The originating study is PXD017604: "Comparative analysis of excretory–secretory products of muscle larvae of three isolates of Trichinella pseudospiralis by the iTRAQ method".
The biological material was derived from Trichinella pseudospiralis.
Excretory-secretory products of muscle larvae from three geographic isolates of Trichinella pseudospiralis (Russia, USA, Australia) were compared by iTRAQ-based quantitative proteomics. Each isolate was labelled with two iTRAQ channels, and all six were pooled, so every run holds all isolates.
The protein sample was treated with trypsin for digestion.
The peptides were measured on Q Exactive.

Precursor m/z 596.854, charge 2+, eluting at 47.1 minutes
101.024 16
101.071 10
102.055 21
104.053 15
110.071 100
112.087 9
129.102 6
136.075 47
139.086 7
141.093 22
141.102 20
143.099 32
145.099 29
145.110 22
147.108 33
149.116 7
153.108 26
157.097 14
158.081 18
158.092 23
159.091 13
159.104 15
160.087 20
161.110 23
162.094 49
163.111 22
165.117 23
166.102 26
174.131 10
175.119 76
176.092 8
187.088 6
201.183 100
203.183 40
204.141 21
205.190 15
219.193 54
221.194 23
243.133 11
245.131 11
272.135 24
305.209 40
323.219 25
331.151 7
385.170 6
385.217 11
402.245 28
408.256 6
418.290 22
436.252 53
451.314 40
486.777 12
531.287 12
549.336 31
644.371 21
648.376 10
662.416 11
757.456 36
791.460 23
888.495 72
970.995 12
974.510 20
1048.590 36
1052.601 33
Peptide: [iTRAQ8plex]-MILELNR (prob. 98%)
PTMs: an iTRAQ 8-plex tag on the N-terminus | Explained intensity: 27% | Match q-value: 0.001 | Order not shown by the fragments: L5-N6
Fragment assignments: [(175.119, "y1"), (402.245, "y3"), (531.287, "y4"), (644.371, "y5"), (757.456, "y6"), (436.252, "b1"), (549.336, "b2"), (662.416, "b3"), (791.460, "b4"), (158.092, "y1-NH3"), (272.135, "y2-NH3"), (385.217, "y3-NH3"), (408.256, "a1"), (102.055, "Imm-E"), (104.053, "Imm-M"), (112.087, "Imm-R-NH3"), (305.209, "intact tag")]